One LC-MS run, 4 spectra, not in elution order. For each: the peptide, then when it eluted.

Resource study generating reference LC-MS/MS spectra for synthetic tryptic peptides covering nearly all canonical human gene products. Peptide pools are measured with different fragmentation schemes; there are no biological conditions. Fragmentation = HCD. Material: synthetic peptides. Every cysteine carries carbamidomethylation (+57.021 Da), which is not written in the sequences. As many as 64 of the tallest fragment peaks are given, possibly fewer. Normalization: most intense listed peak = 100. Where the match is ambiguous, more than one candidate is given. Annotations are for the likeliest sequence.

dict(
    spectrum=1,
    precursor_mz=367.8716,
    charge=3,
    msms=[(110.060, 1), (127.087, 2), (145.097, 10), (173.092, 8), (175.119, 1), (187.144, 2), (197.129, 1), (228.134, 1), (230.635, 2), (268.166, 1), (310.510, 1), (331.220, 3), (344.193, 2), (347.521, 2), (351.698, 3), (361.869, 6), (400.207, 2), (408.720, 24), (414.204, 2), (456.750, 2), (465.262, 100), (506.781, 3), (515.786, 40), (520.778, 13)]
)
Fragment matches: 175.119 is y1 +R, 331.220 is y2 +R, 230.635 is y3++ +E, 351.698 is y5++ +LE, 408.720 is y6++ +N, 465.262 is y7++ +L, 310.510 is y7+++, 515.786 is y8++ +T, 344.193 is y8+++, 173.092 is b2 +AT, 400.207 is y6-NH3++, 456.750 is y7-NH3++, 506.781 is y8-H2O++, 268.166 is b3-H2O, 145.097 is a2, 361.869 is p-H2O+++, 228.134 is int LN
Assignment: ATLNLEERR (almost certain)
Recorded at 22.2 min

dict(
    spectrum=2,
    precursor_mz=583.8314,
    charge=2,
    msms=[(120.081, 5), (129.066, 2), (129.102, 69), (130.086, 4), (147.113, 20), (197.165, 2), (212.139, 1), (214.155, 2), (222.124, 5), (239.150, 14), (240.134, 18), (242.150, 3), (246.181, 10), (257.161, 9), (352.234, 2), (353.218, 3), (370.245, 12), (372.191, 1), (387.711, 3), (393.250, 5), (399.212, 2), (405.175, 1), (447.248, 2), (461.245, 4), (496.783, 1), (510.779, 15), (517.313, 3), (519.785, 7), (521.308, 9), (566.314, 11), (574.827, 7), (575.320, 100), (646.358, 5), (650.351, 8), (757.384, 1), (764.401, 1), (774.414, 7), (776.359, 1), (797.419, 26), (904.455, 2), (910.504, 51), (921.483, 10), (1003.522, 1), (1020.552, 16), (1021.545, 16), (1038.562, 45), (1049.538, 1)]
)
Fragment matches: 147.113 is y1 +K, 246.181 is y2 +V, 393.250 is y3 +F, 521.308 is y4 +Q, 650.351 is y5 +E, 797.419 is y6 +F, 399.212 is y6++, 910.504 is y7 +I, 1038.562 is y8 +Q, 519.785 is y8++, 257.161 is b2 +KQ, 370.245 is b3 +I, 517.313 is b4 +F, 646.358 is b5 +E, 774.414 is b6 +Q, 387.711 is b6++, 921.483 is b7 +F, 461.245 is b7++, 1020.552 is b8 +V, 510.779 is b8++, 129.102 is y1-H2O, 130.086 is y1-NH3, 239.150 is b2-H2O, 240.134 is b2-NH3, 352.234 is b3-H2O, 353.218 is b3-NH3, 757.384 is b6-NH3, 904.455 is b7-NH3, 1003.522 is b8-NH3, 574.827 is p-H2O++, 575.320 is p-NH3++, 214.155 is int QI-CO, 242.150 is int QI, 405.175 is int FEQ, 120.081 is Imm-F
Assignment: KQIFEQFVK (almost certain)
Recorded at 34.2 min

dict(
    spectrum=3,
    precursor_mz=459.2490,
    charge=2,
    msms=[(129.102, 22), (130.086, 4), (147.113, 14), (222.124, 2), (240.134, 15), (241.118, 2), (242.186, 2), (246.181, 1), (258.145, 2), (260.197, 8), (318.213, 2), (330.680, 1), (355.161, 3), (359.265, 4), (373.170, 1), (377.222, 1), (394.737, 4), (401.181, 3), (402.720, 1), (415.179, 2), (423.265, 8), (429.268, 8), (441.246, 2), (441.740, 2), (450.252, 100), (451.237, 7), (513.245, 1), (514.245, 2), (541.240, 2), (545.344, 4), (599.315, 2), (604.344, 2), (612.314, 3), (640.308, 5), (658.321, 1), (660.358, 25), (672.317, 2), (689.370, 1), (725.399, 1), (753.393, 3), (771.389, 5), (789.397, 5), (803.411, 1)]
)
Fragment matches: 147.113 is y1 +K, 246.181 is y2 +V, 377.222 is y3 +M, 660.358 is y5 +PW, 330.680 is y5++, 789.397 is y6 +E, 258.145 is b2 +KE, 672.317 is b5 +PWM, 771.389 is b6 +V, 129.102 is y1-H2O, 130.086 is y1-NH3, 240.134 is b2-H2O, 241.118 is b2-NH3, 415.179 is int PWM, 514.245 is int PWMV
Assignment: KEPWMVK (highly likely)
Probably co-isolated: EKDWVIK (2+), giving 260.197 is y2, 359.265 is y3, 373.170 is b3, 545.344 is y4, 658.321 is b5
Recorded at 26.8 min

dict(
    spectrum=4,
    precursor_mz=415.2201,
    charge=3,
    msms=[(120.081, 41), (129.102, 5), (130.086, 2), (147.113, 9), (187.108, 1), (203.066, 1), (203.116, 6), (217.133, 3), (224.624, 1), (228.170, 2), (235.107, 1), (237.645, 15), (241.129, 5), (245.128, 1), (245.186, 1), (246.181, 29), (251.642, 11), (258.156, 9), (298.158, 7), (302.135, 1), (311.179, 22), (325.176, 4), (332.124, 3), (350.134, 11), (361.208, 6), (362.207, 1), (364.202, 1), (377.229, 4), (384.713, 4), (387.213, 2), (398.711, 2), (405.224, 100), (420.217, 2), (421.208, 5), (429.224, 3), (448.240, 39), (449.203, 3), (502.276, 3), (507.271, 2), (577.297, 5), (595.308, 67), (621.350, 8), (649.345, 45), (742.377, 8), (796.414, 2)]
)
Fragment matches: 147.113 is y1 +K, 246.181 is y2 +V, 361.208 is y3 +D, 448.240 is y4 +S, 224.624 is y4++, 595.308 is y5 +F, 298.158 is y5++, 742.377 is y6 +F, 420.217 is y7++ +P, 258.156 is b2 +TR, 405.224 is b3 +F, 203.116 is b3++, 502.276 is b4 +P, 251.642 is b4++, 649.345 is b5 +F, 325.176 is b5++, 796.414 is b6 +F, 398.711 is b6++, 129.102 is y1-H2O, 130.086 is y1-NH3, 228.170 is y2-H2O, 577.297 is y5-H2O, 241.129 is b2-NH3, 387.213 is b3-H2O, 377.229 is a3, 621.350 is a5, 203.066 is int SD, 217.133 is int FP-CO, 235.107 is int FS, 245.128 is int FP, 302.135 is int SDV, 332.124 is int FSD-H2O, 350.134 is int FSD, 449.203 is int FSDV, 120.081 is Imm-F
Assignment: TRFPFFSDVK (almost certain)
Recorded at 42.1 min